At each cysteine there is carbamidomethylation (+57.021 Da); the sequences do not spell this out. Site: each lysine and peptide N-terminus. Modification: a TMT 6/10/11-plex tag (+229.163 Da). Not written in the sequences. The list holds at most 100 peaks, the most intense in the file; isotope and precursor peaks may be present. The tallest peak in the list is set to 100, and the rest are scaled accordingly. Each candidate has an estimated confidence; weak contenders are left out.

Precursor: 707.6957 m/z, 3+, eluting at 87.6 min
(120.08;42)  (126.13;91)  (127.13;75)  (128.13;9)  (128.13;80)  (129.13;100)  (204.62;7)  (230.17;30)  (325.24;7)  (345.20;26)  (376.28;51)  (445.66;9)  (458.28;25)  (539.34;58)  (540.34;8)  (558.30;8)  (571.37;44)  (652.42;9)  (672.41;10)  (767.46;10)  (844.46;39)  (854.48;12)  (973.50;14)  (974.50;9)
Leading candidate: DIITGDEM[Oxidation]FSDIYK 99%
PTMs: oxidation on M8
Chemical formula: C89[13C]8H151N17[15N]2O31S
Monoisotopic mass: 2120.0753 Da
Error: -4.7 ppm
Intensity explained: 96%
Bond coverage: 11 of 13
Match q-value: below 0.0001
Source protein: Translationally-controlled tumor protein homolog (tpt1, Q9DGK4)
Species: Danio rerio
Residues the ladder does not order: G5-D6, M8-F9
Peak labels: {"376.28": "y(1) +K", "539.34": "y(2) +Y", "652.42": "y(3) +I", "767.46": "y(4) +D", "854.48": "y(5) +S", "345.20": "b(1) +D", "458.28": "b(2) +I", "571.37": "b(3) +I", "672.41": "b(4) +T", "844.46": "b(6) +GD", "973.50": "b(7) +E", "120.08": "Imm-F", "230.17": "intact tag", "126.13": "tag reporter", "127.13": "tag reporter", "128.13": "tag reporter", "128.13": "tag reporter", "129.13": "tag reporter", "540.34": "y(2) isotope", "974.50": "b(7) isotope"}

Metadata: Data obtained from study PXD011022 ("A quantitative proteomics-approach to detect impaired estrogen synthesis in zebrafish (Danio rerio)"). The sample analysed here came from Danio rerio. Experimental condition: material: testis; time: 21 days exposure. The protease used was trypsin. Measurements were performed with Q Exactive as the instrument.